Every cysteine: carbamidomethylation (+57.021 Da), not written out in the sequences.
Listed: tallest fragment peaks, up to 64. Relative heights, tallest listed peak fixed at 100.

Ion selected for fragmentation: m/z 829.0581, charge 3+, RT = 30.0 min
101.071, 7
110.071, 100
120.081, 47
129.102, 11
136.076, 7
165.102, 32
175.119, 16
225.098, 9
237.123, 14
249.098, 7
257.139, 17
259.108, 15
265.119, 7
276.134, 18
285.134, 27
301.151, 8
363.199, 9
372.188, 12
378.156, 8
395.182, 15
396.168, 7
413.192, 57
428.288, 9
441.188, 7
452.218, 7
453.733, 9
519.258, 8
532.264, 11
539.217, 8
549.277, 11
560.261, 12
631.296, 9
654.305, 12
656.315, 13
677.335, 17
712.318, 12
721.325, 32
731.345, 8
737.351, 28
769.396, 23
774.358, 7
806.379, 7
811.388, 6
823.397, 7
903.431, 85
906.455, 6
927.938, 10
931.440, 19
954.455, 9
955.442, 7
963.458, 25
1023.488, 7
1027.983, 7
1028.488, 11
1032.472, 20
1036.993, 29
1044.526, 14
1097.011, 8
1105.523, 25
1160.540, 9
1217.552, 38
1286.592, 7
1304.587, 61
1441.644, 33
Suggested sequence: FQHFATQAIHSGQEPEQWTSR, probability 0.99
Mods: none; Molecular formula: C110H157N33O34; Calculated mass: 2484.1571 Da; Share of listed intensity explained: 80%; Cleavages seen: 16 of 20; Source protein: Cystathionine gamma-lyase (CTH, A0A9L0R180); Protein's organism: Equus caballus
Assignments:
imm H: 110.071
y7: 903.431
y11: 1304.587
b3: 413.192
imm F: 120.081
y10: 1217.552
y12: 1441.644
y12++: 721.325
y18++: 1036.993
y19+++: 737.351
int(HF): 285.134
y17++: 963.458
y19++: 1105.523
y8: 1032.472
b8: 931.440
b2: 276.134
int(HF-CO): 257.139
y5: 677.335
y1: 175.119
b3-H2O: 395.182
b2-NH3: 259.108
b9: 1044.526
b4: 560.261
y12-H2O++: 712.318
int(ATQA): 372.188
y4: 549.277
y18-NH3++: 1028.488
a4: 532.264
y16++: 927.938
y17-H2O++: 954.455
y3: 363.199
b5: 631.296
int(HS): 225.098
y9: 1160.540
int(ATQ): 301.151
y19-NH3++: 1097.011
b3-NH3: 396.168
imm Q: 101.071
y7++: 452.218
y6: 806.379
y18-H2O++: 1027.983

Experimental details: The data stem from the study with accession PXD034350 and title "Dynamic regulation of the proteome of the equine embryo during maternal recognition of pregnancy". The material is from Equus caballus. Embryo samples concentrated on 10K Amicon filters, short SDS-PAGE, in-gel reduction, alkylation, LysC and trypsin digestion; nano-LC on a 50 cm C18 EasySpray column coupled to a Q Exactive HF-X, data-dependent acquisition, MaxQuant analysis. Sample conditions: material: embryo (conceptus). The proteins were cleaved with trypsin. Tandem mass spectra were obtained by HCD.